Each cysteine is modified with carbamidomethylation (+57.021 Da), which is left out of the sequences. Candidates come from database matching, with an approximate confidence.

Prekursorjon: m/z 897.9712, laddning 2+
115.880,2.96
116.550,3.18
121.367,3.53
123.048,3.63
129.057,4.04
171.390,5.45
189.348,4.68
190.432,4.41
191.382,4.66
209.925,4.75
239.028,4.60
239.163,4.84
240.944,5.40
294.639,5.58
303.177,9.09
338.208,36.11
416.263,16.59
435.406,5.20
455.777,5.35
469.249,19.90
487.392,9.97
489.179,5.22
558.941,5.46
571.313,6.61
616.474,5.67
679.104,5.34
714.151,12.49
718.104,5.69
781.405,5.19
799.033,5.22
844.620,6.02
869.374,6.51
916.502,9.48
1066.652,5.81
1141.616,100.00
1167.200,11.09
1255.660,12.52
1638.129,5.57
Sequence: [-17.0265]-QLIMANPQMQQLIQR - high, 99%
Calculated monoisotopic mass: 1793.9280 Da; Residues whose order the peaks leave open: Q1-I3, P7-Q8, M9-L12, Q14-R15
Labelled peaks: y9 = 1141.62, b3 = 338.21, b4 = 469.25, y3 = 416.26, y10 = 1255.66, y7 = 916.50, y2 = 303.18, y9(2+) = 571.31

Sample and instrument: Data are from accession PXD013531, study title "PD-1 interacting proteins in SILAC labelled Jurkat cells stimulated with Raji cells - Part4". Sampled organism(s): Homo sapiens. Experimental condition: strain: Jurkat T cells with heavy-labelled Raji B cells; material: PD-1-OST affinity-purified complexes from cell lysate; extract: Strep-Tactin affinity purification. Proteins were digested with trypsin. Spectrometer: Orbitrap Fusion Lumos. Fragment peaks have been charge-reduced to 1+ wherever their charge could be determined.